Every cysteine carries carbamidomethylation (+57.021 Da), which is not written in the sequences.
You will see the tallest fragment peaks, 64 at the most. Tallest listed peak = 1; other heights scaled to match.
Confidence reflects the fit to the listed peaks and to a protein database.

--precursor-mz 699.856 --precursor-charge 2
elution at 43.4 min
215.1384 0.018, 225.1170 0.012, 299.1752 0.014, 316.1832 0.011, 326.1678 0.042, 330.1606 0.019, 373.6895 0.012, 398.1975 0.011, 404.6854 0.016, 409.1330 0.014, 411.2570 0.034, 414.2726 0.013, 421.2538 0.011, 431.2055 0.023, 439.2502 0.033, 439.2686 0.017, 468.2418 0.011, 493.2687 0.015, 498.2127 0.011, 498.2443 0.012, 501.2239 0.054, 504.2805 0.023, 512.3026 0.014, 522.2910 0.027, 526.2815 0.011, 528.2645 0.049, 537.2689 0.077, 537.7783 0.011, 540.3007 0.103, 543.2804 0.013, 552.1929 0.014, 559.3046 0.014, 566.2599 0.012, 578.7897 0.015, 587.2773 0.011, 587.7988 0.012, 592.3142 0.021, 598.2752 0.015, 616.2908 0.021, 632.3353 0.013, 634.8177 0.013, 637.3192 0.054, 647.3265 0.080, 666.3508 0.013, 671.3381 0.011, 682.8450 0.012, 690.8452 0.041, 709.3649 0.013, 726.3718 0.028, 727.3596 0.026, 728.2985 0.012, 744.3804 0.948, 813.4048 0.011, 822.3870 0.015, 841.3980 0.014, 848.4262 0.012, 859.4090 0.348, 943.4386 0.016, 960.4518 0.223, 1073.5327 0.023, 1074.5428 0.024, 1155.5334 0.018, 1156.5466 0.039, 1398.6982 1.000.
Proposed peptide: [Gln->pyro-Glu]-QLTLTDPSCRPK (99%)
Theoretical neutral mass: 1397.6973 Da
Cleavages seen: 7 of 11
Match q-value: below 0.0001
Protein: Zona pellucida sperm-binding protein 2-like (LOC109044961, A0A9R0ALT4)
Precursor neutral mass: 1397.697 Da
Order taken from the database: Q1-L2, S8-R10, P11-K12
Peak assignments:
| m/z | ion |
|---|---|
| 215.1384 | internal-LT |
| 316.1832 | internal-TLT |
| 326.1678 | b3+ |
| 411.2570 | a4+ |
| 439.2502 | b4+ |
| 501.2239 | internal-PSCR |
| 512.3026 | a5+ |
| 522.2910 | b5-H2O+ |
| 528.2645 | y9-H2O++ |
| 537.2689 | y9++ |
| 540.3007 | b5+ |
| 543.2804 | y4-NH3+ |
| 578.7897 | y10-H2O++ |
| 587.7988 | y10++ |
| 598.2752 | internal-PSCRP |
| 637.3192 | b6-H2O+ |
| 647.3265 | y5+ |
| 690.8452 | prec-H2O++ |
| 726.3718 | y6-H2O+ |
| 727.3596 | y6-NH3+ |
| 744.3804 | y6+ |
| 822.3870 | b8-NH3+ |
| 841.3980 | y7-H2O+ |
| 859.4090 | y7+ |
| 943.4386 | y8-NH3+ |
| 960.4518 | y8+ |
| 1073.5327 | y9+ |
| 1074.5428 | y9+ iso1 |
| 1155.5334 | b10+ |
| 1398.6982 | prec+ |

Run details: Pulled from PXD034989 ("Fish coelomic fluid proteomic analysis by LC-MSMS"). Digest: trypsin. Mass spectrometer used: timsTOF Pro.